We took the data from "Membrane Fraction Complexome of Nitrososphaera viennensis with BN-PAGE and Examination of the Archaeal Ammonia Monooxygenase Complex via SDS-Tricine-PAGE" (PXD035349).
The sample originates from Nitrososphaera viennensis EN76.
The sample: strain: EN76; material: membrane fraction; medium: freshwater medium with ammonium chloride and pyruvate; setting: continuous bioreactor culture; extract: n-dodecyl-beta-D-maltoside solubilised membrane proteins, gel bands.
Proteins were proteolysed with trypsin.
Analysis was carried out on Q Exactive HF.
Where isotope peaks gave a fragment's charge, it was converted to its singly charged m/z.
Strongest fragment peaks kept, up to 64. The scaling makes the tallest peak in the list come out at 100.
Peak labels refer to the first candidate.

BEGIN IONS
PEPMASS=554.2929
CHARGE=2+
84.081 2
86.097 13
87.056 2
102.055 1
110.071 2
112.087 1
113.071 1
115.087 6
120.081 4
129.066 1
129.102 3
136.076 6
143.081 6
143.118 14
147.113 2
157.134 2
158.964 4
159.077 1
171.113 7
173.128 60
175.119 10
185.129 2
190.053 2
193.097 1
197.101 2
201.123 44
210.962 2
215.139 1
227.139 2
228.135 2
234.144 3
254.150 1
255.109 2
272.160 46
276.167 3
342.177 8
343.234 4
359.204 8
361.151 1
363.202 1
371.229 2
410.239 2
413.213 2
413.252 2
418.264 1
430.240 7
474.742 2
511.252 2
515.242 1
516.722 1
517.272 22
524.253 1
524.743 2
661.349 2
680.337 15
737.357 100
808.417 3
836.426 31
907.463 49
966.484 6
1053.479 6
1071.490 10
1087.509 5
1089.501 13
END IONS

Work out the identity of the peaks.
Imm-L/I 86.097; Imm-R-NH3 112.087; Imm-Y 136.076; int(AV-CO) 143.118; int(IA-CO) 157.134; int(SA) 159.077; int(AV) 171.113; a2 173.128; y1 175.119; int(IA) 185.129; b2 201.123; int(AVG) 228.135; b3-H2O 254.150; b3 272.160; y3-NH3 342.177; a4 343.234; y3 359.204; b4 371.229; b5-H2O 410.239; y4-NH3 413.213; y4 430.240; y5 517.272; y6 680.337; y7 737.357; y8 836.426; y9 907.463

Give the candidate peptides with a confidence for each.
SIAVGYSAPSR (near certain, 99%)

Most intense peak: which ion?
What appears at m/z 737.357 is y7, namely the last 7 residues (GYSAPSR), charge 1+.

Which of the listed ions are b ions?
b2, b3 and b4.